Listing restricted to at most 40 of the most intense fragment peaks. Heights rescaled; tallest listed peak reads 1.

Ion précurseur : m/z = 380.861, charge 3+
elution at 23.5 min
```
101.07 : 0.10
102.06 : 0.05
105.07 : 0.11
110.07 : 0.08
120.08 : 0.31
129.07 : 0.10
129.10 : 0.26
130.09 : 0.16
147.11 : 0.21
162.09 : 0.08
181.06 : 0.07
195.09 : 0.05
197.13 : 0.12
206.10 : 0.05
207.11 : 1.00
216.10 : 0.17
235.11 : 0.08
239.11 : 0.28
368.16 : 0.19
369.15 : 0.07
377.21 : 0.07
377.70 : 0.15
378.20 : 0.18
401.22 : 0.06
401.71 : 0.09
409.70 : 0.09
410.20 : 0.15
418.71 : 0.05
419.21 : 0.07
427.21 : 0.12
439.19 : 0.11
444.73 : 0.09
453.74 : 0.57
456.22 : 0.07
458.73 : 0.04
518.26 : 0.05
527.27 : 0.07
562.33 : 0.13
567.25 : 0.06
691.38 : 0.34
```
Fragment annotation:
147.11 y1
562.33 y5
691.38 y6
453.74 y8^2+
527.27 y9^2+
235.11 b2
129.10 y1-H2O
130.09 y1-NH3
401.22 y7-H2O^2+
401.71 y7-NH3^2+
444.73 y8-H2O^2+
518.26 y9-H2O^2+
207.11 a2
216.10 int SQ
101.07 imm(Q)
102.06 imm(E)
120.08 imm(F)
Candidate peptides:
#1 SFSQEGRTTK [99%]
Calculated monoisotopic mass: 1139.5571 Da | Share of listed intensity explained: 61% | Bond coverage: 5 of 9 | Protein: RNA-binding protein RO60 (RO60, P10155) | Position in protein: 79-88

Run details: Sample source (organism): Homo sapiens. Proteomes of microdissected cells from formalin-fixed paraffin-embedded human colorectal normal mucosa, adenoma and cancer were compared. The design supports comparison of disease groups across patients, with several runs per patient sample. Digest: trypsin. Fragmentation: HCD.